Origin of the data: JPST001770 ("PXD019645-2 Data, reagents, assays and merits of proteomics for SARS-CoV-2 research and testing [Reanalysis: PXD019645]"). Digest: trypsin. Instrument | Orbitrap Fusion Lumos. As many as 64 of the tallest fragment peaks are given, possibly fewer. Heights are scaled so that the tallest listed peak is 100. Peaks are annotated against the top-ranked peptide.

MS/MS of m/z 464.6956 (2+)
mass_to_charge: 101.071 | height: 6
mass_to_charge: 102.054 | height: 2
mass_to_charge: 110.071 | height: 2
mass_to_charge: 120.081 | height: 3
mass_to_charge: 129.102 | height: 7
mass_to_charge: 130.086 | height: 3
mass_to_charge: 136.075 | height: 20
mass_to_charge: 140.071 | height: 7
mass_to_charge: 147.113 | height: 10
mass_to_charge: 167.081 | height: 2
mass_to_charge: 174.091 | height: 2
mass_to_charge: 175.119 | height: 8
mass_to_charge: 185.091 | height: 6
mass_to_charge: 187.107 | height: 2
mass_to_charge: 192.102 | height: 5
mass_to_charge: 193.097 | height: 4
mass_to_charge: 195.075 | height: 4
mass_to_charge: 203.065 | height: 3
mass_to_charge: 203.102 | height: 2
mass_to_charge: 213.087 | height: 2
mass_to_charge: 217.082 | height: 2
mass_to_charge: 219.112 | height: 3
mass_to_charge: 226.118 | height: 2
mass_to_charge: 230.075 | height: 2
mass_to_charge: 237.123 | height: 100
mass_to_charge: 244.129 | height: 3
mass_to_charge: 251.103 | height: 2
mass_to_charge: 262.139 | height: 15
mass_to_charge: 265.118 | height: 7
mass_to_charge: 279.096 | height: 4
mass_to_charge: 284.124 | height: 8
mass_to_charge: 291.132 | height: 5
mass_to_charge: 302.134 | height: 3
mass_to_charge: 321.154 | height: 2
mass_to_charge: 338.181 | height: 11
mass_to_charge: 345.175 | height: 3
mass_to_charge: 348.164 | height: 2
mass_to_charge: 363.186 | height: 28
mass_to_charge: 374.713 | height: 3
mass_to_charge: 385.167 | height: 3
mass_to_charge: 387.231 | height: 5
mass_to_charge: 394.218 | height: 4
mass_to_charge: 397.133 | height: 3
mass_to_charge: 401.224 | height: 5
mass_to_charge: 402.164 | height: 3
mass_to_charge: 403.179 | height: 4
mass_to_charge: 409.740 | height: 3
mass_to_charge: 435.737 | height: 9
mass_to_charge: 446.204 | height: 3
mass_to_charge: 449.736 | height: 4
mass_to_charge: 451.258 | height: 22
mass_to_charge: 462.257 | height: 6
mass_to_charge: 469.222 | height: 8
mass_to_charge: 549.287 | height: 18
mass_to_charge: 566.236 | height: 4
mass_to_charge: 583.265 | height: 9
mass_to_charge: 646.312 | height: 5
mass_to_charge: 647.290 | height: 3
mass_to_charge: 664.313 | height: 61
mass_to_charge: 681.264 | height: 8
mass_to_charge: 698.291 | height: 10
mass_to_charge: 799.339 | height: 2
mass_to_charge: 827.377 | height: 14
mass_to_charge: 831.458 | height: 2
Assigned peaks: 102.054: a1, 136.075: Imm-Y, 175.119: y1, 203.102: a2, 213.087: b2-H2O, 321.154: y2-NH3, 338.181: y2, 469.222: y3, 566.236: y4-NH3, 583.265: y4, 681.264: y5-NH3, 698.291: y5, 799.339: y6
Plausible peptides:
  ETDNMYR (confidence 0.99)
Modifications: none
Molecular formula: C37H57N11O15S
Calculated monoisotopic mass: 927.3756 Da
Error: +1.1 ppm
Explained intensity: 17%
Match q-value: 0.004
Observed mass: 927.377 Da
Residues whose order the peaks leave open: none